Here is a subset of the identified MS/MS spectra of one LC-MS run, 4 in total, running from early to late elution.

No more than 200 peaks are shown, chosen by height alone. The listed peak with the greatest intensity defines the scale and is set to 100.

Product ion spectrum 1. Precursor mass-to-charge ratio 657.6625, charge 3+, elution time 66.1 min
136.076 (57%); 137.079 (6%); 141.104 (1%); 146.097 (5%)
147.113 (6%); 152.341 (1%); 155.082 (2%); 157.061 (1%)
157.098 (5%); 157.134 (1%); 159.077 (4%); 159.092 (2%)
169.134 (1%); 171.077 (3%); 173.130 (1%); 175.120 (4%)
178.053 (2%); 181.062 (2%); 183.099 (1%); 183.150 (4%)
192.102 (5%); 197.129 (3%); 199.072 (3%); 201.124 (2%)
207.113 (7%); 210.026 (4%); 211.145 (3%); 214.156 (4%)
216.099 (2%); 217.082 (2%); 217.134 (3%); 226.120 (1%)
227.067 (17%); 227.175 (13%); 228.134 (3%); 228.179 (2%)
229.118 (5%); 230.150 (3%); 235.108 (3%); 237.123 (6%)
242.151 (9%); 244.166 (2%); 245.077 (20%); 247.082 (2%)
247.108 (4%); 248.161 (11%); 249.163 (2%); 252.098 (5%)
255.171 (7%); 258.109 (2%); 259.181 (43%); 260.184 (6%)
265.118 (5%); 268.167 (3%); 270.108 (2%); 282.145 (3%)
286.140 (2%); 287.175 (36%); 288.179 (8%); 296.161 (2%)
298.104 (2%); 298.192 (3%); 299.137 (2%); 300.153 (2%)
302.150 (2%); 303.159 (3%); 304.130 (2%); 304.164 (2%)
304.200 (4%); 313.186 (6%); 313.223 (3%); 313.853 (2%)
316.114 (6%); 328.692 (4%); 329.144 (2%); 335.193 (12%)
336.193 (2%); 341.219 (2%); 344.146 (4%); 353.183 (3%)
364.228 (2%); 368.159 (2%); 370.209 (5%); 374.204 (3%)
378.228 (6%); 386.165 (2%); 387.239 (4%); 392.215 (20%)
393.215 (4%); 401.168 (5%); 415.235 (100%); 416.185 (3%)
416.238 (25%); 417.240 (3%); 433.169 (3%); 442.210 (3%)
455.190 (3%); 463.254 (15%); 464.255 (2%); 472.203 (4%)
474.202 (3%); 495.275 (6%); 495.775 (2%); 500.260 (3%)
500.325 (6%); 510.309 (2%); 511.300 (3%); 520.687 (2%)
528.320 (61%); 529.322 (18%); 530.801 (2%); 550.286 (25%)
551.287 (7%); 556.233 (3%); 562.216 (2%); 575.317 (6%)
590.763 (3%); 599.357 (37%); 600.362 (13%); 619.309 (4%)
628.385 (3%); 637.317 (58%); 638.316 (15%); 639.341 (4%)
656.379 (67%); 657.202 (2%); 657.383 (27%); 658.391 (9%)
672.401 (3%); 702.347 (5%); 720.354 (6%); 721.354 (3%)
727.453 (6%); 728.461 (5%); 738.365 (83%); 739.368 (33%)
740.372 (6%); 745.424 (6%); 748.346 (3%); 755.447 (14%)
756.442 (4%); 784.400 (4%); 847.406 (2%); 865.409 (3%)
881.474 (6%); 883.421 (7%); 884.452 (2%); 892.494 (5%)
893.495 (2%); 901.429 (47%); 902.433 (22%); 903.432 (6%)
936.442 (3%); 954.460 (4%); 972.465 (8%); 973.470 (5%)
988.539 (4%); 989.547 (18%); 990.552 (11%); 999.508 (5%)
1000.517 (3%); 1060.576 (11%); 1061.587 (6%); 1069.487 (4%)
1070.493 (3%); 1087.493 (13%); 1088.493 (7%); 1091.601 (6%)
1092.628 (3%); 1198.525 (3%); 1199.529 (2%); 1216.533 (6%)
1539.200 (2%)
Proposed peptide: (+26)-FLQLAGVEDAYTSSAGSTK, probability 90%
Precursor mass error: +1.2 ppm
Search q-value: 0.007
Species: Gibberella zeae
Neutral mass: 1969.966 Da
Residues whose order the peaks leave open: F1-L2, G6-V7
Peak labels: {"136.076": "imm Y", "137.079": "imm Y isotope", "146.097": "a1", "147.113": "y1", "157.098": "internal GV", "159.077": "internal SA", "201.124": "internal VE-CO", "207.113": "internal AY-CO", "214.156": "internal LQ-CO", "216.099": "internal SAG", "217.082": "internal ED-CO", "227.067": "internal ED-H2O", "228.134": "internal AGV", "229.118": "internal VE", "230.150": "y2-H2O", "235.108": "internal AY", "237.123": "internal YT-CO", "242.151": "internal LQ", "245.077": "internal ED", "247.108": "internal YT-H2O", "248.161": "y2", "249.163": "y2 isotope", "259.181": "a2", "260.184": "a2 isotope", "265.118": "internal YT", "286.140": "internal GVE", "287.175": "b2", "288.179": "b2 isotope", "298.104": "internal EDA-H2O", "313.186": "internal QLA", "316.114": "internal EDA", "335.193": "y3", "336.193": "y3 isotope", "341.219": "internal LAGV", "344.146": "internal VED", "370.209": "internal QLAG", "374.204": "y4-H2O", "387.239": "a3", "392.215": "y4", "393.215": "y4 isotope", "401.168": "internal GVED", "415.235": "b3", "416.238": "b3 isotope", "417.240": "b3 2nd isotope", "442.210": "y9-H2O++", "463.254": "y5", "464.255": "y5 isotope", "500.325": "a4", "510.309": "b4-H2O", "528.320": "b4", "529.322": "b4 isotope", "550.286": "y6", "551.287": "y6 isotope", "599.357": "b5", "600.362": "b5 isotope", "619.309": "y7-H2O", "637.317": "y7", "638.316": "y7 isotope", "720.354": "y8-H2O", "721.354": "y8-H2O isotope", "727.453": "a7", "728.461": "a7 isotope", "738.365": "y8", "739.368": "y8 isotope", "740.372": "y8 2nd isotope", "755.447": "b7", "883.421": "y9-H2O", "901.429": "y9", "902.433": "y9 isotope", "903.432": "y9 2nd isotope", "954.460": "y10-H2O", "972.465": "y10", "973.470": "y10 isotope", "999.508": "b9", "1000.517": "b9 isotope", "1069.487": "y11-H2O", "1070.493": "y11-H2O isotope", "1087.493": "y11", "1088.493": "y11 isotope", "1198.525": "y12-H2O", "1199.529": "y12-H2O isotope", "1216.533": "y12"}

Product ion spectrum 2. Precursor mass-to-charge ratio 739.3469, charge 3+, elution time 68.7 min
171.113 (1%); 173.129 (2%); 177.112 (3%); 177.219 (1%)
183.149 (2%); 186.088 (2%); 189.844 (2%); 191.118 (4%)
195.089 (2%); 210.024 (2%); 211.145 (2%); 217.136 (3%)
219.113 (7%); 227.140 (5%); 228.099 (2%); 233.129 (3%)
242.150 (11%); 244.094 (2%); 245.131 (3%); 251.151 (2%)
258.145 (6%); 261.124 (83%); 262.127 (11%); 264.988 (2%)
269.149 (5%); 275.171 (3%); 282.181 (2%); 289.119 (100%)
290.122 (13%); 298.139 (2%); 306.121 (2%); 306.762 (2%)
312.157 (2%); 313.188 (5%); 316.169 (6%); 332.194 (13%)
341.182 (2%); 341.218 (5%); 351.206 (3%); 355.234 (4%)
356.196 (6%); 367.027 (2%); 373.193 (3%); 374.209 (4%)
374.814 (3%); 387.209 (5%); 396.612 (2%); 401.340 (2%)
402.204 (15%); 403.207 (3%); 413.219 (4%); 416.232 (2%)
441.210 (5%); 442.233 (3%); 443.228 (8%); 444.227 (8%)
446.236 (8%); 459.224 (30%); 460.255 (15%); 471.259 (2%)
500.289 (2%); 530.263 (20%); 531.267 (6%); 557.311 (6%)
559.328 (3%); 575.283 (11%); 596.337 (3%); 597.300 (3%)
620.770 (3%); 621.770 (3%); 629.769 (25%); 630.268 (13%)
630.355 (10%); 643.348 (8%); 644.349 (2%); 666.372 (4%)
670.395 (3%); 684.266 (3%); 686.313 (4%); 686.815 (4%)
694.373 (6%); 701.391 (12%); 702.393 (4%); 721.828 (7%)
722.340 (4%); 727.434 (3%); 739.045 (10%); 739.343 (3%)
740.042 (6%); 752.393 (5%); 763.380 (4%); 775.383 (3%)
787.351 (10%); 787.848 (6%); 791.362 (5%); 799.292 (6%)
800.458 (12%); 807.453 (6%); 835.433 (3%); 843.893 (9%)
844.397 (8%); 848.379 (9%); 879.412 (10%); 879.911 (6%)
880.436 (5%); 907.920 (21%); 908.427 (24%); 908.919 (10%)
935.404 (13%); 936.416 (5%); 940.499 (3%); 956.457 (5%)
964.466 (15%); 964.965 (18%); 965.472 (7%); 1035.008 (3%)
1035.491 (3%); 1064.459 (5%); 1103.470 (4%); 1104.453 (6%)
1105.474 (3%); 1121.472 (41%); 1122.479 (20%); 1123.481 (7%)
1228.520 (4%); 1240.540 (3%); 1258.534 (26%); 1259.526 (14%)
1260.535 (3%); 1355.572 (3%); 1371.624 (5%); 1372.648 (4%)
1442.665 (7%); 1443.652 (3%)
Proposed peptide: (+26)-FDLGALMALHGESGTDDQGQK, probability 85%
Precursor mass error: -1.2 ppm
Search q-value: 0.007
Species: Gibberella zeae
Neutral mass: 2215.019 Da
Residues whose order the peaks leave open: F1-D2, T15-D16, Q20-K21
Peak labels: {"171.113": "internal LG", "186.088": "internal QG", "195.089": "internal HG", "217.136": "internal LM-CO", "242.150": "internal LGA", "244.094": "internal DQ", "245.131": "internal LM", "251.151": "internal LH", "258.145": "y2-NH3", "261.124": "a2", "262.127": "a2 isotope", "275.171": "y2", "289.119": "b2", "290.122": "b2 isotope", "316.169": "internal ALM", "332.194": "y3", "355.234": "internal LGAL", "373.193": "internal GALM", "374.209": "a3", "387.209": "internal ALMA", "402.204": "b3", "403.207": "b3 isotope", "441.210": "b4-H2O", "443.228": "y4-NH3", "459.224": "b4", "460.255": "y4", "530.263": "b5", "531.267": "b5 isotope", "575.283": "y5", "620.770": "y12-H2O++", "629.769": "y12++", "630.268": "y12++ isotope", "643.348": "b6", "644.349": "b6 isotope", "686.313": "y13++", "686.815": "y13++ isotope", "721.828": "y14++", "787.351": "y15++", "787.848": "y15++ isotope", "791.362": "y7", "843.893": "y16++", "844.397": "y16++ isotope", "848.379": "y8", "879.412": "y17++", "879.911": "y17++ isotope", "907.920": "y18++", "908.427": "y18++ isotope", "935.404": "y9", "936.416": "y9 isotope", "940.499": "b9-H2O", "964.466": "y19++", "964.965": "y19++ isotope", "965.472": "y19++ 2nd isotope", "1064.459": "y10", "1103.470": "y11-H2O", "1104.453": "y11-NH3", "1121.472": "y11", "1122.479": "y11 isotope", "1123.481": "y11 2nd isotope", "1240.540": "y12-H2O", "1258.534": "y12", "1371.624": "y13", "1442.665": "y14"}

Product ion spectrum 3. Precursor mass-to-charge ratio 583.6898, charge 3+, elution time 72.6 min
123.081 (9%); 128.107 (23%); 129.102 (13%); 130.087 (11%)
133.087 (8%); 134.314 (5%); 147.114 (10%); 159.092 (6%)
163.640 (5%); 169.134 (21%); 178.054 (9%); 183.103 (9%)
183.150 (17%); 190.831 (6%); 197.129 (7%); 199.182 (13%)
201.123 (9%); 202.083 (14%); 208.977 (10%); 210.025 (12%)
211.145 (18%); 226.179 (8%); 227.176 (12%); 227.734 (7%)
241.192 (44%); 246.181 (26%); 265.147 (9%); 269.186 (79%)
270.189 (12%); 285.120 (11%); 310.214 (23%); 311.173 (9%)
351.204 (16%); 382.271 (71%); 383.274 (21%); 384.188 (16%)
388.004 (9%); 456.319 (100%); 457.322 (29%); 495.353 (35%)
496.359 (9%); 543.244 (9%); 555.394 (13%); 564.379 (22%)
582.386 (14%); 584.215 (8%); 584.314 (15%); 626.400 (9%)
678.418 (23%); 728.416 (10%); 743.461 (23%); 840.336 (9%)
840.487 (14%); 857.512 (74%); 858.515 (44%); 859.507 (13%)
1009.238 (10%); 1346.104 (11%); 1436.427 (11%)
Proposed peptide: (ac)-LLIISNPVNSTVPIVK, probability 85%
Formula: C81H141N19O23
Precursor mass error: +1.6 ppm
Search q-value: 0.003
Species: Gibberella zeae
Neutral mass: 1748.048 Da
Residues whose order the peaks leave open: L1-L2, S5-V8, S10-V12, P13-I14
Peak labels: {"128.107": "a1", "129.102": "y1-H2O", "130.087": "y1-NH3", "147.114": "y1", "169.134": "internal PV-CO", "183.150": "internal PI-CO", "197.129": "internal PV", "199.182": "internal LI-CO", "201.123": "internal IS", "202.083": "internal SN", "211.145": "internal PI", "227.176": "internal LI", "241.192": "a2", "246.181": "y2", "269.186": "b2", "270.189": "b2 isotope", "310.214": "internal VPI", "311.173": "internal NPV", "382.271": "b3", "383.274": "b3 isotope", "456.319": "y4", "457.322": "y4 isotope", "495.353": "b4", "496.359": "b4 isotope", "564.379": "b5-H2O", "678.418": "b6-H2O", "743.461": "y7", "840.487": "y8-NH3", "857.512": "y8", "858.515": "y8 isotope"}

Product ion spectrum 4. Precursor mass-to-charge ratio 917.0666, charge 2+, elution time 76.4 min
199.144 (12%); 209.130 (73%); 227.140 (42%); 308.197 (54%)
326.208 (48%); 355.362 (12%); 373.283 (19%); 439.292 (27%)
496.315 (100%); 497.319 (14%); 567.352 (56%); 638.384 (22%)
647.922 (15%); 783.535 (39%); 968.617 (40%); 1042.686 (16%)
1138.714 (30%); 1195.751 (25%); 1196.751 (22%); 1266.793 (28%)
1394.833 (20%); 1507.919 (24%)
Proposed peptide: (+26)-VTVLGAAGGIGQPLSLLLK, probability 90%
Precursor mass error: +2.8 ppm
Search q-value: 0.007
Species: Gibberella zeae
Neutral mass: 1832.119 Da
Residues whose order the peaks leave open: V1-T2, G9-I10, G11-Q12, P13-L16, L17-K19
Peak labels: {"199.144": "a2", "209.130": "b2-H2O", "227.140": "b2", "308.197": "b3-H2O", "326.208": "b3", "373.283": "y3", "439.292": "b4", "496.315": "b5", "497.319": "b5 isotope", "567.352": "b6", "638.384": "b7", "783.535": "y7", "968.617": "y9", "1138.714": "y11", "1195.751": "y12", "1196.751": "y12 isotope", "1266.793": "y13", "1394.833": "y15", "1507.919": "y16"}

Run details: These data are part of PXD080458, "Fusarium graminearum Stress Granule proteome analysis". The biological source of the sample is Fusarium graminearum. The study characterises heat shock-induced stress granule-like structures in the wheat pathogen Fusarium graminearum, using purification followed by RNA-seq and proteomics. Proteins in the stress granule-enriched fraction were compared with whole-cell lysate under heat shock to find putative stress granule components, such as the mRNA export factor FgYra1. Conditions of this sample: extract: stress granule-enriched fraction. The enzyme used for digestion was trypsin. Source instrument: Q Exactive.